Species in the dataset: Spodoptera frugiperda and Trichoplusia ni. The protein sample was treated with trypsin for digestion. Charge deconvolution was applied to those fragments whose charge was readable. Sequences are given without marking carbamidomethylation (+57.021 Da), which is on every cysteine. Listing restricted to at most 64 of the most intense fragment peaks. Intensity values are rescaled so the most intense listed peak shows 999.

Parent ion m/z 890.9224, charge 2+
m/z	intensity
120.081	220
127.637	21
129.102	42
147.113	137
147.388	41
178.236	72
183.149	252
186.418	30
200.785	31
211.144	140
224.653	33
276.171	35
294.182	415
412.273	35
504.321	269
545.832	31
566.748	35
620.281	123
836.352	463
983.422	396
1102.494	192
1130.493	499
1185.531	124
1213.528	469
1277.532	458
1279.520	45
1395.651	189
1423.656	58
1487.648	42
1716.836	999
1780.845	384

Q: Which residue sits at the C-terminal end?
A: That is lysine (K).

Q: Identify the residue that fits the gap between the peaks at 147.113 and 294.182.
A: The two peaks differ by 147.069; this matches phenylalanine (F), residue mass 147.068.

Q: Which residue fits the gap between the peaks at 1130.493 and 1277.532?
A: It works out to 147.039, which fits methionine (M) with oxidation (residue mass 147.035).

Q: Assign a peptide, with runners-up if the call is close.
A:
- RANYDTDFFM(ox)PIFK (confidence 99%)

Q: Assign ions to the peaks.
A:
m/z 120.081: Imm-F
m/z 129.102: y1-H2O
m/z 147.113: y1
m/z 183.149: PI-CO internal
m/z 211.144: PI internal
m/z 276.171: y2-H2O
m/z 294.182: y2
m/z 504.321: y4
m/z 620.281: b5
m/z 836.352: b7
m/z 983.422: b8
m/z 1102.494: a9
m/z 1130.493: b9
m/z 1213.528: b10-CH4SO
m/z 1277.532: b10
m/z 1487.648: b12
m/z 1780.845: precursor

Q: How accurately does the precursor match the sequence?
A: theoretical_mz=890.9218; error=+0.7 ppm.

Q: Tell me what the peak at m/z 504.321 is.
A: m/z: 504.321 | Ion: y4 | Description: the last 4 residues (PIFK), charge 1+

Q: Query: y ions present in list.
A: y1, y2 and y4.